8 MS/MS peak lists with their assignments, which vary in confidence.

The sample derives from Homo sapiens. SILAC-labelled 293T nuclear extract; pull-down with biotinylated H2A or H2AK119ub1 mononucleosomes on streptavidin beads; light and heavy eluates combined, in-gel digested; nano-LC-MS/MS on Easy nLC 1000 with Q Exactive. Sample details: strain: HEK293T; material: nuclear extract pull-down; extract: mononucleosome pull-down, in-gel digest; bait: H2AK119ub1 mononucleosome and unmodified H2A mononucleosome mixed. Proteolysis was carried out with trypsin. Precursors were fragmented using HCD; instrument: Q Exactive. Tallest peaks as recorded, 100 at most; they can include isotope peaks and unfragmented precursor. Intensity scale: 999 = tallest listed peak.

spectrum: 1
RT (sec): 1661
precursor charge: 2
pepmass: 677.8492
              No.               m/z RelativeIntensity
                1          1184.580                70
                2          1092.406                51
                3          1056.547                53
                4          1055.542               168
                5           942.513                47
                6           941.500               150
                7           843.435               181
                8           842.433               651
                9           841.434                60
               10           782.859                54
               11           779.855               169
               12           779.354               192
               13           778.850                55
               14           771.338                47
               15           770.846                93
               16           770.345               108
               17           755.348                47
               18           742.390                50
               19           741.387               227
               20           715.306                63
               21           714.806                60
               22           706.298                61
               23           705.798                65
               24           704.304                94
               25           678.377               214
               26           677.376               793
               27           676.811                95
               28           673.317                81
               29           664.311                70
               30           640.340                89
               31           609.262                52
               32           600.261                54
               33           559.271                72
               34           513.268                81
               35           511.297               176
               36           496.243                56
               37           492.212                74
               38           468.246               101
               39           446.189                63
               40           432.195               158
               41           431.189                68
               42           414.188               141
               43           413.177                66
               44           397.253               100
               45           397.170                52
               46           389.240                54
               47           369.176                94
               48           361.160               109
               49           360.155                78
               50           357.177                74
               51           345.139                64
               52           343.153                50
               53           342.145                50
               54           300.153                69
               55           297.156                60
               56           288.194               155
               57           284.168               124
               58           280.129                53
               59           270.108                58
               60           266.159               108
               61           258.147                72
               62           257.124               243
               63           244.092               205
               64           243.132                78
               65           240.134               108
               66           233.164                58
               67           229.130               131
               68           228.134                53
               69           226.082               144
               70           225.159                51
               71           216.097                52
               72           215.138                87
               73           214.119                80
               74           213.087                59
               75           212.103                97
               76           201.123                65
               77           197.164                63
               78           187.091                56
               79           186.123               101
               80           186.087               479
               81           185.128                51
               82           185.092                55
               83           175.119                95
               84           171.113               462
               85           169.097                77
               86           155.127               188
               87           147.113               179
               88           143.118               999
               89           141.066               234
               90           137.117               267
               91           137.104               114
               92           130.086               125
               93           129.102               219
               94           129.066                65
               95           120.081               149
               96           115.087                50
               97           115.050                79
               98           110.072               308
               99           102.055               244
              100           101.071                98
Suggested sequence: GLENVTTENLEK[Label:13C(6)15N(2)] 0.99
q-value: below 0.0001
Taxon: Homo sapiens
Peak annotations:
102.055	Imm-E
137.117	y1-H2O
143.118	a2
155.127	y1
171.113	b2
266.159	y2-H2O
284.168	y2
300.153	b3
345.139	int. TEN
357.177	int. LEN
397.170	b4-NH3
397.253	y3
446.189	int. TTEN
496.243	b5-NH3
511.297	y4
513.268	b5
640.340	y5
741.387	y6
742.390	y6 isotope
842.433	y7
843.435	y7 isotope
941.500	y8
1055.542	y9
1056.547	y9 isotope
1184.580	y10

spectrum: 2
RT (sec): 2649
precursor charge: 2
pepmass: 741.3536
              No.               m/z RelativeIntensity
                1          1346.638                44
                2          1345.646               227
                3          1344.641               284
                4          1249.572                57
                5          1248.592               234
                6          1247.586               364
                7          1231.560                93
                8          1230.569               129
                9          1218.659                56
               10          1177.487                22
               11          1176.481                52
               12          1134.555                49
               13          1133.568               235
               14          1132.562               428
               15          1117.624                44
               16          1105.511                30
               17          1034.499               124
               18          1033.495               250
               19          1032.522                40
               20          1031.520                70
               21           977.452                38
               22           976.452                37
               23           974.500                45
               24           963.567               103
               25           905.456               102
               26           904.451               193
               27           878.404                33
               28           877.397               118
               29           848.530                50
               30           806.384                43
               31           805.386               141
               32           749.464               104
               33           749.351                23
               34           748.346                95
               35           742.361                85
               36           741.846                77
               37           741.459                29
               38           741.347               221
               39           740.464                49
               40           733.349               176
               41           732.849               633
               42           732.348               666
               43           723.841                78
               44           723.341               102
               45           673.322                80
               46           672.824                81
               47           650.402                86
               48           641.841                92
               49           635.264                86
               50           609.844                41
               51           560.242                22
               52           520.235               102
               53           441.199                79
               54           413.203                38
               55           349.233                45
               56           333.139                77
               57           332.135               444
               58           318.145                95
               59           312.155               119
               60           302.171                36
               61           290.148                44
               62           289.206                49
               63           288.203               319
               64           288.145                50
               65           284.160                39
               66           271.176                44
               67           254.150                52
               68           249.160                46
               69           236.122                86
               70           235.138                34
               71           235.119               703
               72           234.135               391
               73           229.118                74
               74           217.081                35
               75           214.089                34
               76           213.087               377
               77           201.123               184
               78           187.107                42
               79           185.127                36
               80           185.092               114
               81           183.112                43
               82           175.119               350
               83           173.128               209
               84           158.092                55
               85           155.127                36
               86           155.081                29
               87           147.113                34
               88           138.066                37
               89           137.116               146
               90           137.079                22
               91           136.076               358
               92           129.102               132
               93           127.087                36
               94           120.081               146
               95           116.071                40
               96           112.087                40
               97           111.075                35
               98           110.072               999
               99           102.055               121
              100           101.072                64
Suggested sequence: HPDVEVD[Dehydrated]GFSELR 0.80
Peak annotations:
102.055	Imm-E
110.072	Imm-H
111.075	Imm-H isotope
112.087	Imm-R-NH3
120.081	Imm-F
158.092	y1-NH3
175.119	y1
185.092	int. PD-CO
201.123	int. VE-CO
213.087	int. PD
214.089	int. PD isotope
217.081	int. SE
229.118	int. VE
235.119	b2
236.122	b2 isotope
271.176	y2-NH3
288.203	y2
289.206	y2 isotope
312.155	int. PDV
332.135	b3-H2O
333.139	b3-H2O isotope
441.199	int. PDVE
560.242	b5-H2O
672.824	y12^2+
673.322	y12^2+ isotope
732.348	p-H2O^2+
732.849	p-H2O^2+ isotope
733.349	p-H2O^2+ 2nd isotope
805.386	y7
806.384	y7 isotope
904.451	y8
905.456	y8 isotope
1033.495	y9
1034.499	y9 isotope
1132.562	y10
1133.568	y10 isotope
1230.569	y11-NH3
1247.586	y11
1248.592	y11 isotope
1344.641	y12
1345.646	y12 isotope
1346.638	y12 2nd isotope

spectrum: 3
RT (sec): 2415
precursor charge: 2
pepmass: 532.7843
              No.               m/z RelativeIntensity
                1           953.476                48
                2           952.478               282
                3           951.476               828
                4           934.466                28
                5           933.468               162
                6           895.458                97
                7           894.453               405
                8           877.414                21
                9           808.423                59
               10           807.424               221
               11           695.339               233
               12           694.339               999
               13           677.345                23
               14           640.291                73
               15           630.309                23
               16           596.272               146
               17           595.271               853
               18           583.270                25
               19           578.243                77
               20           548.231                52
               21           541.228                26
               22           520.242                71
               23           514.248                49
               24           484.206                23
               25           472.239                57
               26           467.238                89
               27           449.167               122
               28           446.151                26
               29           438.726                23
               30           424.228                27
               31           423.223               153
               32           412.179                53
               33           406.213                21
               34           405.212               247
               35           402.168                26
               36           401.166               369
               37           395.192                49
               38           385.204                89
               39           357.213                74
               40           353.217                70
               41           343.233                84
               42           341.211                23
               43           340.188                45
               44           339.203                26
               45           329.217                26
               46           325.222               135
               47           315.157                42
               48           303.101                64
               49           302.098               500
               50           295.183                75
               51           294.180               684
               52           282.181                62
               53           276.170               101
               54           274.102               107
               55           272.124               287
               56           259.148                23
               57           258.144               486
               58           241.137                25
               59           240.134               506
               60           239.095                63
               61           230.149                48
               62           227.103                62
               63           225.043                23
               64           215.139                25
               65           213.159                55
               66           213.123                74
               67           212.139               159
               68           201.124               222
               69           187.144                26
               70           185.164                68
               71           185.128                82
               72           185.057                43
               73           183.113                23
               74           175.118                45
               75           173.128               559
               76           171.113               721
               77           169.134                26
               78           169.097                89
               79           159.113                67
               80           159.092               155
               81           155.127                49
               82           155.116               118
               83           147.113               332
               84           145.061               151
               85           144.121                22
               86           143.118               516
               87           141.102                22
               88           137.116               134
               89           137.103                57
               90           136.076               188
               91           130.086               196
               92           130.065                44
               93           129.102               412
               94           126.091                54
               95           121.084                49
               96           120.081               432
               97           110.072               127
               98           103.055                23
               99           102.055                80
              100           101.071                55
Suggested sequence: LGSLVD[Carbamidomethyl]EFK 0.75
Peak annotations:
102.055	Imm-E
120.081	Imm-F
121.084	Imm-F isotope
129.102	y1-H2O
130.086	y1-NH3
143.118	a2
144.121	a2 isotope
145.061	int. GS
147.113	y1
171.113	b2
173.128	int. SL-CO
183.113	int. SL-H2O
185.164	int. LV-CO
201.124	int. SL
213.159	int. LV
230.149	a3
240.134	b3-H2O
241.137	b3-H2O isotope
258.144	b3
259.148	b3 isotope
272.124	int. VD[Carbamidomethyl]
274.102	int. D[Carbamidomethyl]E-CO
276.170	y2-H2O
294.180	y2
295.183	y2 isotope
302.098	int. D[Carbamidomethyl]E
303.101	int. D[Carbamidomethyl]E isotope
353.217	b4-H2O
357.213	int. GSLV
385.204	int. LVD[Carbamidomethyl]
401.166	int. VD[Carbamidomethyl]E
402.168	int. VD[Carbamidomethyl]E isotope
405.212	y3-H2O
406.213	y3-H2O isotope
423.223	y3
424.228	y3 isotope
438.726	y7-H2O^2+
449.167	int. D[Carbamidomethyl]EF
467.238	y8-H2O^2+
472.239	int. SLVD[Carbamidomethyl]
514.248	int. LVD[Carbamidomethyl]E
548.231	int. VD[Carbamidomethyl]EF
578.243	y4-NH3
595.271	y4
596.272	y4 isotope
694.339	y5
695.339	y5 isotope
807.424	y6
808.423	y6 isotope
894.453	y7
895.458	y7 isotope
933.468	y8-H2O
934.466	y8-H2O isotope
951.476	y8
952.478	y8 isotope
953.476	y8 2nd isotope

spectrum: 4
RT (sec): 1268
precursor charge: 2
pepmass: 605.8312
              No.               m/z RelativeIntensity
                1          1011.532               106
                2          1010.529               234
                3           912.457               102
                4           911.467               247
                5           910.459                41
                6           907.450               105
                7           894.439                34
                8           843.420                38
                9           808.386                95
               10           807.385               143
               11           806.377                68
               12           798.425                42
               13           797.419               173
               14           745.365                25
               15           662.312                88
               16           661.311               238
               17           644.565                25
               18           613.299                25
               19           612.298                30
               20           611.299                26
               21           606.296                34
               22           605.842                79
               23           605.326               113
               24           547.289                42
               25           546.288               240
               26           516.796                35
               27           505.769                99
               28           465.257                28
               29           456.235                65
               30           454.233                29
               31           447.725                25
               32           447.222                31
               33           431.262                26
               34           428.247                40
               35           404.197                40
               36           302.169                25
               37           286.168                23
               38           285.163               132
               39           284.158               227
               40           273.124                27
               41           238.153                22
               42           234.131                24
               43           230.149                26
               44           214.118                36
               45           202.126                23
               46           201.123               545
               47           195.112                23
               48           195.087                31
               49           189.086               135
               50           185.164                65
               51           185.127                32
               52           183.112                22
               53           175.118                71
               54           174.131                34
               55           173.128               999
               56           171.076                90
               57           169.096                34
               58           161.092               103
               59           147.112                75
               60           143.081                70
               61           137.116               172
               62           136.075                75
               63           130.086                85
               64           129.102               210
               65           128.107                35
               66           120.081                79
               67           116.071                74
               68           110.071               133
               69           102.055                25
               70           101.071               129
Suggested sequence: none found

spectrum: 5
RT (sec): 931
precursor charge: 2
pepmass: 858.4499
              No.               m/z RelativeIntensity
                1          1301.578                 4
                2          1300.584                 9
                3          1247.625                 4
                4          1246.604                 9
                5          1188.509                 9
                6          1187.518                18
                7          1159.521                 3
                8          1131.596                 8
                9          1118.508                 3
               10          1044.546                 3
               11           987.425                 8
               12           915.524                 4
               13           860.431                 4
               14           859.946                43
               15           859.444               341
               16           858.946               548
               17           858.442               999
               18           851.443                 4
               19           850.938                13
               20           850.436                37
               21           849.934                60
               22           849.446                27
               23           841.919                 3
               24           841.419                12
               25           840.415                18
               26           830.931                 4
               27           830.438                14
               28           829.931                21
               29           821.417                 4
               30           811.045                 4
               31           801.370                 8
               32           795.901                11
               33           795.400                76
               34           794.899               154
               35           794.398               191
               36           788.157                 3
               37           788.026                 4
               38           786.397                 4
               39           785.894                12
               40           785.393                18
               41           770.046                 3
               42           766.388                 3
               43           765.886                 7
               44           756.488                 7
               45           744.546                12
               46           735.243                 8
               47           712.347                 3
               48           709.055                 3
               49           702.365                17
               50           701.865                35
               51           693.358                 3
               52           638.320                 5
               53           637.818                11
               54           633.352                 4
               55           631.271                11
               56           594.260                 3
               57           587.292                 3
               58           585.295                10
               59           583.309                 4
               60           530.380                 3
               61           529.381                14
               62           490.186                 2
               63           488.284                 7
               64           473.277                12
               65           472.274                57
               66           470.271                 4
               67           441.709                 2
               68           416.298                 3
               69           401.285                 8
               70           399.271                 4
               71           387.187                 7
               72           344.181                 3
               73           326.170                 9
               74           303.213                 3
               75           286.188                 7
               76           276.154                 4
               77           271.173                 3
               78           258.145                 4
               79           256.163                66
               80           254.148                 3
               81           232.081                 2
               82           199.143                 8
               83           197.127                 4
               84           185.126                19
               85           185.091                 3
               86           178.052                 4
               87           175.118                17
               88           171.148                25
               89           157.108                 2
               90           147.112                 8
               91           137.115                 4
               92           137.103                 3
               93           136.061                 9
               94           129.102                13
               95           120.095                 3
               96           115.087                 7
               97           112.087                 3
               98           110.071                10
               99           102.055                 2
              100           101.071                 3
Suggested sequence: VVDRDSEE[Carbamidomethyl]AEIIRK 0.70 / VVDRDSEEAE[Carbamidomethyl]IIRK 0.05
Peak annotations, assuming the first:
102.055	Imm-E
112.087	Imm-R-NH3
129.102	y1-H2O
147.112	y1
171.148	a2
199.143	b2
286.188	y2-NH3
303.213	y2
399.271	y3-NH3
416.298	y3
470.271	b4
529.381	y4
530.380	y4 isotope
585.295	b5
594.260	b10^2+
693.358	y11-NH3^2+
701.865	y11^2+
702.365	y11^2+ isotope
785.393	b13^2+
785.894	b13^2+ isotope
786.397	b13^2+ 2nd isotope
801.370	b7
849.446	p-H2O^2+
849.934	p-NH3^2+
850.436	p-NH3^2+ isotope
850.938	p-NH3^2+ 2nd isotope
851.443	p-NH3^2+ 3rd isotope
858.442	p^2+
858.946	p^2+ isotope
859.444	p^2+ 2nd isotope
859.946	p^2+ 3rd isotope
915.524	y7
987.425	b8
1131.596	y9
1159.521	a10
1187.518	b10
1300.584	b11
1301.578	b11 isotope

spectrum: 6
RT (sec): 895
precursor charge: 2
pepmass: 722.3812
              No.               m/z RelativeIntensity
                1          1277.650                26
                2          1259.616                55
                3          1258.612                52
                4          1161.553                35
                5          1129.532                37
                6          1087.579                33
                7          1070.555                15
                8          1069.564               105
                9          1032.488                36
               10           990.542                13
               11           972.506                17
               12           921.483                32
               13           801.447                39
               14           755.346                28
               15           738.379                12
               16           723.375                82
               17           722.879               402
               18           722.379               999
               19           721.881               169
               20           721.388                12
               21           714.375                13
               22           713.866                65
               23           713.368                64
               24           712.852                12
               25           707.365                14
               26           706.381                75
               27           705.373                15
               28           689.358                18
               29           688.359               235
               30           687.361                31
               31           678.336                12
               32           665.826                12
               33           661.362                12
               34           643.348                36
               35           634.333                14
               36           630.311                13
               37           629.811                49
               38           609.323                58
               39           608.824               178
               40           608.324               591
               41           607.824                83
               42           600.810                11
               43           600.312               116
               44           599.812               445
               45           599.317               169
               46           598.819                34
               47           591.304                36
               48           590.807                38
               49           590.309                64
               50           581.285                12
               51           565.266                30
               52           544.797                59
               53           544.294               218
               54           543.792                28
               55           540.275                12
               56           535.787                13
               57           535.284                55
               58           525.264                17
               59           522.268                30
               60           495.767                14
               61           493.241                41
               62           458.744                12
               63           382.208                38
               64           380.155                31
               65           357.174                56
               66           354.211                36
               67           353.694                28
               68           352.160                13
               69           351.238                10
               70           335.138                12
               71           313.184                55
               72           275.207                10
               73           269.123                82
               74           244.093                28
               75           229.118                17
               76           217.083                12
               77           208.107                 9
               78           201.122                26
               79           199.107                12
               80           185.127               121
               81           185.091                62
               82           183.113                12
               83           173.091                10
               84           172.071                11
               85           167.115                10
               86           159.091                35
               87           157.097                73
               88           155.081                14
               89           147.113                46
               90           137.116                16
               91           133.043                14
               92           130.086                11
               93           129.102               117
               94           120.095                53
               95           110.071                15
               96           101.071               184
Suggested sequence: LDQPGNLPGSNR[Label:13C(6)15N(4)]R[Label:13C(6)15N(4)] 0.98
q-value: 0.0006
Taxon: Homo sapiens
Peak annotations:
101.071	Imm-Q
155.081	int. PG
167.115	y1-H2O
172.071	int. GN
185.127	y1
201.122	a2
229.118	b2
244.093	int. DQ
269.123	int. PGN
351.238	y2
353.694	y6^2+
357.174	b3
382.208	int. PGNL
458.744	y8-NH3^2+
493.241	b5-H2O
495.767	y9^2+
535.284	y4-NH3
544.294	y10^2+
544.797	y10^2+ isotope
599.317	y11-H2O^2+
599.812	y11-NH3^2+
600.312	y11-NH3^2+ isotope
600.810	y11-NH3^2+ 2nd isotope
608.324	y11^2+
608.824	y11^2+ isotope
609.323	y11^2+ 2nd isotope
665.826	y12^2+
688.359	y6-H2O
689.358	y6-H2O isotope
706.381	y6
713.368	p-H2O^2+
713.866	p-NH3^2+
722.379	p^2+
722.879	p^2+ isotope
723.375	p^2+ 2nd isotope
738.379	b7
801.447	y7-H2O
972.506	y9-H2O
990.542	y9
1069.564	y10-H2O
1087.579	y10
1259.616	b12

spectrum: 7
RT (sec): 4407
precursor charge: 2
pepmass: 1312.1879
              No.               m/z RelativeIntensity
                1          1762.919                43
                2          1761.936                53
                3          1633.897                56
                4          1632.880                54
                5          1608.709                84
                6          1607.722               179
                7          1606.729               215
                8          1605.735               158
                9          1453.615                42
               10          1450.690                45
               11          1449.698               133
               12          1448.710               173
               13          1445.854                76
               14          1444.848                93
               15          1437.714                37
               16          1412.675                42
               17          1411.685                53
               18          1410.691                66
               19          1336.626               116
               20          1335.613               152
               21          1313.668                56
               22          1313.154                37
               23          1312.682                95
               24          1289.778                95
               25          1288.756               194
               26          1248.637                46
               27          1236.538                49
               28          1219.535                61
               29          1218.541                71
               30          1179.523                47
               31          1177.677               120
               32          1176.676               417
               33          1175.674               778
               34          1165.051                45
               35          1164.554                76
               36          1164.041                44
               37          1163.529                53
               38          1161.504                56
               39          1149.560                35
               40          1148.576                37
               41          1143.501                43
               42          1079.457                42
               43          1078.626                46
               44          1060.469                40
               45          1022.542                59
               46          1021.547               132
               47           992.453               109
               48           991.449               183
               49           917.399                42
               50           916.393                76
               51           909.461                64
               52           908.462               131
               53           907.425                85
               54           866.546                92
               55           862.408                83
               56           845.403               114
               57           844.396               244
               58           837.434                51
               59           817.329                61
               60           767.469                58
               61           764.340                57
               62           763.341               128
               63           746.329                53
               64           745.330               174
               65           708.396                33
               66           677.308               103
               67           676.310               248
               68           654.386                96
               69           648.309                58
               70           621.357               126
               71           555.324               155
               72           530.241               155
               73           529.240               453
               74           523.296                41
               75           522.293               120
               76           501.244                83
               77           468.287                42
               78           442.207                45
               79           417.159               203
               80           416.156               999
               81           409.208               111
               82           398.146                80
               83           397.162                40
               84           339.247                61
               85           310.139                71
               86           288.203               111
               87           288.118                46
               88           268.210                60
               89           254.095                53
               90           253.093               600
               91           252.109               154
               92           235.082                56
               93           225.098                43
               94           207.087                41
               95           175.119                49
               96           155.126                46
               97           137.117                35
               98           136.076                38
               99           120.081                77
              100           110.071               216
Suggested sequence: DHYIFSVESTGVLPPDVLVSEAIK[Label:13C(6)15N(2)] 0.99
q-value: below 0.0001
Taxon: Homo sapiens
Peak annotations:
110.071	Imm-H
120.081	Imm-F
136.076	Imm-Y
137.117	y1-H2O
155.126	y1
225.098	a2
235.082	b2-H2O
253.093	b2
254.095	b2 isotope
268.210	y2
288.118	int. SEA
310.139	int. PPD
339.247	y3
398.146	b3-H2O
409.208	int. PPDV
416.156	b3
417.159	b3 isotope
468.287	y4
501.244	a4
522.293	int. PPDVL
523.296	int. PPDVL isotope
529.240	b4
530.241	b4 isotope
555.324	y5
621.357	int. PPDVLV
648.309	a5
654.386	y6
676.310	b5
677.308	b5 isotope
745.330	b6-H2O
746.329	b6-H2O isotope
763.341	b6
764.340	b6 isotope
767.469	y7
844.396	b7-H2O
845.403	b7-H2O isotope
862.408	b7
866.546	y8
991.449	b8
992.453	b8 isotope
1060.469	b9-H2O
1078.626	y10
1161.504	b10-H2O
1175.674	y11
1176.676	y11 isotope
1177.677	y11 2nd isotope
1179.523	b10
1218.541	b11-H2O
1219.535	b11-H2O isotope
1236.538	b11
1288.756	y12
1335.613	b12
1336.626	b12 isotope
1444.848	y14
1445.854	y14 isotope
1448.710	b13

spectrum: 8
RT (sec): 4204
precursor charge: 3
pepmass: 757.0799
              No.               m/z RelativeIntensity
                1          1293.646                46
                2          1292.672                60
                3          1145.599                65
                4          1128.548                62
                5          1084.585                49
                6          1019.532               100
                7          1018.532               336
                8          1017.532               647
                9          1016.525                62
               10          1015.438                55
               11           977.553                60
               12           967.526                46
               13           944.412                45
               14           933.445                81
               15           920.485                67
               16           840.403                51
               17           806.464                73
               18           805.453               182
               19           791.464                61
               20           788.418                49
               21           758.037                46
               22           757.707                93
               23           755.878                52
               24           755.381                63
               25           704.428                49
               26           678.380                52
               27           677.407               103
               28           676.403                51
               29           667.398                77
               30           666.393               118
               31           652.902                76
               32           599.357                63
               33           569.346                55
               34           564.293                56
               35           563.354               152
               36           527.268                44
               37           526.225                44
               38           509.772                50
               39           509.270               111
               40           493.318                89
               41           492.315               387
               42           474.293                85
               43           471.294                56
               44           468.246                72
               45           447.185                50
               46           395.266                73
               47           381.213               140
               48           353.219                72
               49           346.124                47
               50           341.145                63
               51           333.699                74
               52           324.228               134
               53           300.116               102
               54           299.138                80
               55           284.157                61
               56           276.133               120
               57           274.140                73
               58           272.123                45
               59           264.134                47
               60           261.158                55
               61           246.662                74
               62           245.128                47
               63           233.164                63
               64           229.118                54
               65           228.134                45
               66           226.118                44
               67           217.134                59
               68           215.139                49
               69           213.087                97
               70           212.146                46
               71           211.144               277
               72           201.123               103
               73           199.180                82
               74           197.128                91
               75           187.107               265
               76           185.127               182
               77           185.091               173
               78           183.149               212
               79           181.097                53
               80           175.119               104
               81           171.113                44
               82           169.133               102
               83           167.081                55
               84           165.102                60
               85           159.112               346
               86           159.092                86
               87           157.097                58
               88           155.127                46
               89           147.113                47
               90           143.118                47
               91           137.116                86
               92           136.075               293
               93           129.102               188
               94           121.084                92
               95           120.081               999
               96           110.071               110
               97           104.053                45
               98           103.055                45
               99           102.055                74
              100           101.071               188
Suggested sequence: SVSPSPVPLLFQPDQNAPPIR[Label:13C(6)15N(4)] 0.99
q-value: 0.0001
Peak annotations:
101.071	Imm-Q
120.081	Imm-F
121.084	Imm-F isotope
157.097	int. SP-CO
159.112	a2
167.081	int. SP-H2O
169.133	int. PV-CO
183.149	int. PL-CO
185.091	int. SP
185.127	y1
187.107	b2
197.128	int. PV
211.144	int. PL
212.146	int. PL isotope
213.087	int. PD
226.118	int. QP
233.164	int. LF-CO
246.662	y4^2+
261.158	int. LF
272.123	int. SPS
274.140	b3
276.133	int. FQ
324.228	int. PLL
341.145	int. QPD
381.213	int. PSPV
395.266	y3
471.294	int. PLLF
492.315	y4
493.318	y4 isotope
509.270	y9^2+
509.772	y9^2+ isotope
526.225	int. PDQNA
563.354	y5
564.293	y10-H2O^2+
599.357	int. PLLFQ
677.407	y6
788.418	y7-NH3
805.453	y7
806.464	y7 isotope
920.485	y8
977.553	b10
1017.532	y9
1018.532	y9 isotope
1019.532	y9 2nd isotope
1145.599	y10
1292.672	y11